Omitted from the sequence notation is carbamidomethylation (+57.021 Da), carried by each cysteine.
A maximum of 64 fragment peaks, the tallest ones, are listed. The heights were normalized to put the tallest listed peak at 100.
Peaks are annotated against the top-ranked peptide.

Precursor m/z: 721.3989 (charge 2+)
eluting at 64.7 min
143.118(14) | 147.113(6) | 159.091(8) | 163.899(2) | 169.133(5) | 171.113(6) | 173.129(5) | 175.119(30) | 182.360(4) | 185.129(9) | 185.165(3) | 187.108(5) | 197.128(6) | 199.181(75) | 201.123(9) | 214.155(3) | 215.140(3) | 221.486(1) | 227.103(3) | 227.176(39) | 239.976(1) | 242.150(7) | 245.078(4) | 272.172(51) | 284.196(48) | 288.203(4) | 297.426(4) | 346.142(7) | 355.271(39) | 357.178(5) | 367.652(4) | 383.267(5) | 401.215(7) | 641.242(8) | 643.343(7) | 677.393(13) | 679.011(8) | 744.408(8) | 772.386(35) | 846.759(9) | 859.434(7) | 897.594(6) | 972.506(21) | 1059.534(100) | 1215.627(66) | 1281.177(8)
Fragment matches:
y1	175.119
y2	272.172
y3	401.215
y5	643.343
y6	772.386
y8	972.506
y9	1059.534
y11	1215.627
b2	227.176
b3	284.196
b4	383.267
a2	199.181
a4	355.271
LG-CO internal	143.118
LG internal	171.113
SI-CO internal	173.129
VS internal	187.108
SI internal	201.123
EP internal	227.103
Best candidate: LLGVSSIEELEPR
Confidence in the match: 0.99
Also possible: n/a
Mods: none
Explained intensity: 78%
Cleavages seen: 9 of 12
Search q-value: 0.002
Precursor neutral mass: 1440.783 Da
Stretches of unproven order: S6-I7, E9-L10

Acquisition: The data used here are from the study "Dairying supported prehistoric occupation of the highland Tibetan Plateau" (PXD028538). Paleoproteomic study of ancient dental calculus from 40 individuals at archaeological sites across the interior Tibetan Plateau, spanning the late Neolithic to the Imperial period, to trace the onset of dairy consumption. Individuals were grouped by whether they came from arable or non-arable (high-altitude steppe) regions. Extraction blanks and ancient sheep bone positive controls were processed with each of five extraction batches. Recorded for this sample: extract: SP3 protein extraction, tryptic peptides. Cleaved with trypsin. The spectra were recorded on Q Exactive.